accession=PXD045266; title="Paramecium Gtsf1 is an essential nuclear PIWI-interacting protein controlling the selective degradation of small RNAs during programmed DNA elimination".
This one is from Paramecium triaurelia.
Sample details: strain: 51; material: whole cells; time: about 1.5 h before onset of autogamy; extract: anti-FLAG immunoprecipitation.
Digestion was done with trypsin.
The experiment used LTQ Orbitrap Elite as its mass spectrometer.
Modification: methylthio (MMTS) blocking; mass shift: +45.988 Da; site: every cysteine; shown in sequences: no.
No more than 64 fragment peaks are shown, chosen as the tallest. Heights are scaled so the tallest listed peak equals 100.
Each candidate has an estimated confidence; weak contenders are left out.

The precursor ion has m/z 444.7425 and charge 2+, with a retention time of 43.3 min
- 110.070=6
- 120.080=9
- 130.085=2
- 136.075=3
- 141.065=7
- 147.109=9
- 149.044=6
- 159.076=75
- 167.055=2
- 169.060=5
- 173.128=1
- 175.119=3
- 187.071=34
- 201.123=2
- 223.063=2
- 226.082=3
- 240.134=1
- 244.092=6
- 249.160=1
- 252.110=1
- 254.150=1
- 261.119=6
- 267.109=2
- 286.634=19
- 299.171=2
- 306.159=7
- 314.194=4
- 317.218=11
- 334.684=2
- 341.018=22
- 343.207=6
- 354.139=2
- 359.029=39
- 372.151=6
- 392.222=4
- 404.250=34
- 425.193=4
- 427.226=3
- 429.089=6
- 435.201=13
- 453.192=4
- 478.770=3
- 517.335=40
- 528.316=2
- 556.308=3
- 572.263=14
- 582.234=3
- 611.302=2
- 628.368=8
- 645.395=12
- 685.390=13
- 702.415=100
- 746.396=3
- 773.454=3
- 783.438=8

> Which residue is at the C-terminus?
Lysine (K)

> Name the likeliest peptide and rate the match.
DAGQISGLK
Assignment confidence: 0.99

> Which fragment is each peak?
{"702.415": "y7", "159.076": "a2", "517.335": "y5", "187.071": "b2", "404.250": "y4", "572.263": "b6", "685.390": "y7-NH3", "645.395": "y6", "317.218": "y3", "628.368": "y6-NH3", "372.151": "b4", "244.092": "b3", "169.060": "b2-H2O", "314.194": "y6-H2O++", "226.082": "b3-H2O", "773.454": "y8", "130.085": "y1-NH3", "299.171": "internal GQI", "354.139": "b4-H2O", "201.123": "internal IS", "173.128": "internal IS-CO"}

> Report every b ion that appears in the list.
b2, b3, b4 and b6.

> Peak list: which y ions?
y3, y4, y5, y6, y7 and y8.

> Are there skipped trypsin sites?
Missed sites: 0.

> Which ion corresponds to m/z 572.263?
It is b6 at m/z 572.263: the first 6 residues (DAGQIS), charge 1+.